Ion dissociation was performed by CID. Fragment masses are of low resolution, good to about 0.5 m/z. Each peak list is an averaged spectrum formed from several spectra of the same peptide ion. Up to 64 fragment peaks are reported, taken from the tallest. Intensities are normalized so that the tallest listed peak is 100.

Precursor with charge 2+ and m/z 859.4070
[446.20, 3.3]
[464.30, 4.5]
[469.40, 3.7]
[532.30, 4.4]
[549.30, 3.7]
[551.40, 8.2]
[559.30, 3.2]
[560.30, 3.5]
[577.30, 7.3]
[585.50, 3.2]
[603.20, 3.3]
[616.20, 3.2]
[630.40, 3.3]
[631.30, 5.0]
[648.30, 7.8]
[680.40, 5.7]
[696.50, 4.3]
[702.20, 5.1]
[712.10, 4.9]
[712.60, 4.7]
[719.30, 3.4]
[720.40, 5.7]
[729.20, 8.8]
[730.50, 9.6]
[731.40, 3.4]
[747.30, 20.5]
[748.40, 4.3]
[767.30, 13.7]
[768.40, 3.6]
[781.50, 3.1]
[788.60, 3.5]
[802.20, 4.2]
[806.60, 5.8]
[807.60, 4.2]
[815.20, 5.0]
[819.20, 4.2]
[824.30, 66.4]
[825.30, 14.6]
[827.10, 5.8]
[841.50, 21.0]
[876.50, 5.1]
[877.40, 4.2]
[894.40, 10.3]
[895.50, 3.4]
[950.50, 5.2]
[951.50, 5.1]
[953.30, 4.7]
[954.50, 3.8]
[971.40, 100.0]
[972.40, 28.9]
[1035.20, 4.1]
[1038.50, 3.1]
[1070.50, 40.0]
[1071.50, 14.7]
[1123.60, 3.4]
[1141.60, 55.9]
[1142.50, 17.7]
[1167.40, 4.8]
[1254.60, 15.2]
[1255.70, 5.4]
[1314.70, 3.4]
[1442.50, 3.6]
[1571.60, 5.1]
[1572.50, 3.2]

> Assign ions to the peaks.
551.40,y4
680.40,y5
767.30,y6
824.30,y7
971.40,y8
1070.50,y9
1141.60,y10
1254.60,y11
720.40,y13^2
464.30,b4
577.30,b5
648.30,b6
747.30,b7
894.40,b8
1038.50,b10
1167.40,b11
1314.70,b12
1442.50,b13
1571.60,b14
1123.60,y10-H2O
446.20,b4-H2O
559.30,b5-H2O
560.30,b5-NH3
630.40,b6-H2O
631.30,b6-NH3
729.20,b7-H2O
876.50,b8-H2O
549.30,a5
719.30,a7
748.40,b7+i
768.40,y6+i
825.30,y7+i
895.50,b8+i
972.40,y8+i
1071.50,y9+i
1142.50,y10+i
1255.70,y11+i
1572.50,b14+i

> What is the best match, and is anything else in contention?
- YDGQIAVFGSEFQEK - high, 99%

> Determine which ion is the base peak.
Peak at m/z 971.40, assigned y8: the last 8 residues (FGSEFQEK), charge 1+.

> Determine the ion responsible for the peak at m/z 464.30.
Identity of m/z 464.30: b4 - the first 4 residues (YDGQ), charge 1+.